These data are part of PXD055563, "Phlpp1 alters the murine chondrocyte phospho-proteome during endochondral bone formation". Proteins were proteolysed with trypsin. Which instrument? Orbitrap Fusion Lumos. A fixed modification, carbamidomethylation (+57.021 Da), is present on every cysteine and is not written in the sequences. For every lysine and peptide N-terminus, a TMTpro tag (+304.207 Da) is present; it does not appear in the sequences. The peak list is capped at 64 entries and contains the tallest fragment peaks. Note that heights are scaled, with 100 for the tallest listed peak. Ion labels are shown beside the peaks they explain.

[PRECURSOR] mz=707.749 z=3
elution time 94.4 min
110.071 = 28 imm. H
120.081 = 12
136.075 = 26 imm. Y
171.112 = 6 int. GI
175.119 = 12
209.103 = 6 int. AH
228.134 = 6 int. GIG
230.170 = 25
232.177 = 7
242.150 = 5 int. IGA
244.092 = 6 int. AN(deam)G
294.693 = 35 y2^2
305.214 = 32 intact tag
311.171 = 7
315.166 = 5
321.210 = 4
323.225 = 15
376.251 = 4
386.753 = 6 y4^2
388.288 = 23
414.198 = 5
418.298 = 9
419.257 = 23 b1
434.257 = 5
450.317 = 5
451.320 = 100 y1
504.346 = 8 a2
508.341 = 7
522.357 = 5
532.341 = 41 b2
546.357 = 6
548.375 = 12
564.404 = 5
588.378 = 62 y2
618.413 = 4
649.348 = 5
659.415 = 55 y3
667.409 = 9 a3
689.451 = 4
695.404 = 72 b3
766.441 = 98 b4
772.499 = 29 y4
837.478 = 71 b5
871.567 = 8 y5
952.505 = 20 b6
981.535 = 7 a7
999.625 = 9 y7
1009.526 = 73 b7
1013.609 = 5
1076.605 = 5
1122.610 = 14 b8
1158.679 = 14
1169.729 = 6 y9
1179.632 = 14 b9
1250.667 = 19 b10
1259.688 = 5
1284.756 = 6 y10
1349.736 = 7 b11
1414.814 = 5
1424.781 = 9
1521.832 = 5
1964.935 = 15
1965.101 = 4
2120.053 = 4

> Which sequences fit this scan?
NLYAAN(deam)GIGAVLAHK, probability 99%